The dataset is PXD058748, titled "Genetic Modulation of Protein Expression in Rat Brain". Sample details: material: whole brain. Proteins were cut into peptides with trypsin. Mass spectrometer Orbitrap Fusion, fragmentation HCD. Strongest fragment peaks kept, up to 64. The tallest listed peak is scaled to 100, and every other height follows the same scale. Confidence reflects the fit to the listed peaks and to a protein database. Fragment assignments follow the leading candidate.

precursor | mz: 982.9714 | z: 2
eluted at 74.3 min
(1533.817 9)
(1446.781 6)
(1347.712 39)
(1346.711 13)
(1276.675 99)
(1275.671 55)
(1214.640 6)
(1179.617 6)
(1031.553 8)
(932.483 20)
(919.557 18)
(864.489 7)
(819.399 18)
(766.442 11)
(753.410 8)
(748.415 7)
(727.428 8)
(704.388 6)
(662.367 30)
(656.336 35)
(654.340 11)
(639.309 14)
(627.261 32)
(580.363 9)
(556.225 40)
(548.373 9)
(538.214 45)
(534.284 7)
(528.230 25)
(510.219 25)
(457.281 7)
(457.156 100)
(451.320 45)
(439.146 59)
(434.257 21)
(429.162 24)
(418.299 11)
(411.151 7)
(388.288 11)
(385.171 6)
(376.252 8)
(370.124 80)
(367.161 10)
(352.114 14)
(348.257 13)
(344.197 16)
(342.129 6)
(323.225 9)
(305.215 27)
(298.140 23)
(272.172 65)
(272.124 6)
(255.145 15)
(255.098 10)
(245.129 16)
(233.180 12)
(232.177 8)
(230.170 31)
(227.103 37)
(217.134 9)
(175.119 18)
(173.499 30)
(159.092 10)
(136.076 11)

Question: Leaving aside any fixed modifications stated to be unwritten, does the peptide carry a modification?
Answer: Yes. What should be reported: acetylation on the N-terminus and oxidation on M1.

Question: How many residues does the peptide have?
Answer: Length: 17 residues.

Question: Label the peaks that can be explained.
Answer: [(136.076, "immonium Y"), (175.119, "y1"), (255.098, "b2-CH4SO"), (255.145, "y2-NH3"), (272.172, "y2"), (639.309, "y6-NH3"), (656.336, "y6"), (819.399, "y7"), (932.483, "y8"), (1031.553, "y9"), (1275.671, "y11"), (1346.711, "y12")]

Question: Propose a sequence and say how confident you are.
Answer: [+42.0106]-M[+15.9949]ENSVAPFVLYPGTEPR
Confidence: 99%

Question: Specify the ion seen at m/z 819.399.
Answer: Ion: y7. m/z: 819.399. Corresponds to the last 7 residues (YPGTEPR), charge 1+.

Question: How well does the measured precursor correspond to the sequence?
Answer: The error is -3.4 ppm, given a calculated m/z of 982.9748.

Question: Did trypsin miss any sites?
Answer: No site was missed.

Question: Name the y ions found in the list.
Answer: y1, y2, y6, y7, y8, y9, y11 and y12.